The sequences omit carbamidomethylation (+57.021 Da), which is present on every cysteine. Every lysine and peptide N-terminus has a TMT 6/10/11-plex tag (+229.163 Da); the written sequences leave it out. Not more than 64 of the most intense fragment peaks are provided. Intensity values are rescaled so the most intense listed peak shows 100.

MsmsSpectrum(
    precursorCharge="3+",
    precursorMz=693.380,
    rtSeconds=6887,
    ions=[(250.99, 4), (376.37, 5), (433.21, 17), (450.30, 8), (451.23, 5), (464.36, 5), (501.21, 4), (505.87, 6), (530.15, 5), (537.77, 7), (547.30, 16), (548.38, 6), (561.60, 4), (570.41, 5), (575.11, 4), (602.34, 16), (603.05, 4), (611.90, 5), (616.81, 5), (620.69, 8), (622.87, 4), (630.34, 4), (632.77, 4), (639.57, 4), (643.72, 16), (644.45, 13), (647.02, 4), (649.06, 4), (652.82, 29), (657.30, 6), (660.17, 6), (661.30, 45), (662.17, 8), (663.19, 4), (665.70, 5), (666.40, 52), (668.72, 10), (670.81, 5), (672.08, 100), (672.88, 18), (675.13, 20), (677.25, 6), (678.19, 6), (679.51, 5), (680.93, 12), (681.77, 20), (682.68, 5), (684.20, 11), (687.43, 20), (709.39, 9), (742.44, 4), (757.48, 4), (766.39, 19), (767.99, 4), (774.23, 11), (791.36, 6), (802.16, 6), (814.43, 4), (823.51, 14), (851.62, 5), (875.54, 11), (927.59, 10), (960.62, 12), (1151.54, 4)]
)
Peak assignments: 376.37 = y1 +K; 433.21 = y2 +G; 547.30 = y3 +N; 661.30 = y4 +N; 774.23 = y5 +I; 875.54 = y6 +T; 1151.54 = y8 +M[Oxidation]E; 632.77 = y9 2+ +I; 668.72 = y10 2+ +A; 501.21 = b2 +RD; 630.34 = b3 +E; 814.43 = b5 +IA; 927.59 = b6 +I; 464.36 = b6 2+; 537.77 = b7 2+ +M[Oxidation]; 652.82 = b9 2+ +ET; 709.39 = b10 2+ +I; 766.39 = b11 2+ +N; 823.51 = b12 2+ +N; 643.72 = b9-H2O 2+; 602.34 = b8 2+ or a3; 687.43 = precursor-H2O 3+; 548.38 = y3 isotope; 662.17 = y4 isotope
Leading candidate: RDEIAIM[Oxidation]ETINNGK, probability 0.99
Calculated monoisotopic mass: 2077.1243 Da
Bonds covered: 12 of 13
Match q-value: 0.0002
Protein match: 4-trimethylaminobutyraldehyde dehydrogenase (Aldh9a1, Q9JLJ3)
Protein positions: 88-101
Species: Rattus norvegicus
Neutral mass: 2077.118 Da
Order not fixed by the main ion series: R1-D2

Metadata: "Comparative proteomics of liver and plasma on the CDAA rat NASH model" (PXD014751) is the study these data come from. The sample material stems from Rattus norvegicus. Sample conditions: strain: Han Wistar (RjHan:WI); time: 12 weeks on diet; diet: CDAA and CSAA animals mixed in one TMT plex. Proteins were proteolysed with trypsin. Instrument: Orbitrap Fusion Lumos; fragmentation: CID. MS2 resolution: low (0.5 m/z tolerance).